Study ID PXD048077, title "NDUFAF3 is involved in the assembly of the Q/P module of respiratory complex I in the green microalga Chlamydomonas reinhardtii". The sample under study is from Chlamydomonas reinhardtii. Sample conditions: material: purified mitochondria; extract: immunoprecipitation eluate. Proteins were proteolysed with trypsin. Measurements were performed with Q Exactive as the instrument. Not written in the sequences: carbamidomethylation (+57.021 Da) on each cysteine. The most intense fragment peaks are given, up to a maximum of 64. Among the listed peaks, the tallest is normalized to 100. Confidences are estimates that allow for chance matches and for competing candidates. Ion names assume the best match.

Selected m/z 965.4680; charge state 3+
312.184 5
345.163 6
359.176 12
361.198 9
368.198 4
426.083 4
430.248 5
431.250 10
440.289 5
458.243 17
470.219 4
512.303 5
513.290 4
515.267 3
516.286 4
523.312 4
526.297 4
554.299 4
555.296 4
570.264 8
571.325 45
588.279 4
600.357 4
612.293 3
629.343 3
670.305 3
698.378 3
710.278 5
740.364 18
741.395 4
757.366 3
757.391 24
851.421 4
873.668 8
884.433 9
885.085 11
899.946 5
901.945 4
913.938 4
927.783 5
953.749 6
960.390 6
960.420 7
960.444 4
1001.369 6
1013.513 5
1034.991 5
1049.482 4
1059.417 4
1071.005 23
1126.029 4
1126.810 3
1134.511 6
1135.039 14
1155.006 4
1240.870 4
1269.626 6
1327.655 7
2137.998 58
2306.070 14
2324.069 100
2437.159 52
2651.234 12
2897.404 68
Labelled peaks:
- y(2)+ +HR, 312.18
- y(4)+ +SI, 512.30
- y(5)+ +W, 698.38
- y(8)+ +SEV, 1013.51
- y(15)++, 913.94
- y(18)+ +PVD, 2138.00
- y(20)+ +GE, 2324.07
- y(21)+ +I, 2437.16
- b(3)+ +IMN, 359.18
- b(4)+ +V, 458.24
- b(5)+ +I, 571.33
- b(7)+ +GE, 757.39
- y(20)-H2O+, 2306.07
- b(5)-NH3+, 554.30
- b(7)-NH3+, 740.36
- a(4)+, 430.25
- internal-MNV, 345.16
Proposed peptide: IMNVIGEPVDEQGPIECSEVWSIHR - 90%
PTMs: only the fixed ones
Mass error: +2.9 ppm
Share of listed intensity explained: 53%
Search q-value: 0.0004
From protein: ATP synthase subunit beta, mitochondrial (ATP2, P38482)
Protein positions: 121-145
Organism: Chlamydomonas reinhardtii
Neutral mass: 2893.382 Da
Order taken from the database: I1-N3, G6-E7, P8-D10, E11-C17, S18-V20, S22-I23, H24-R25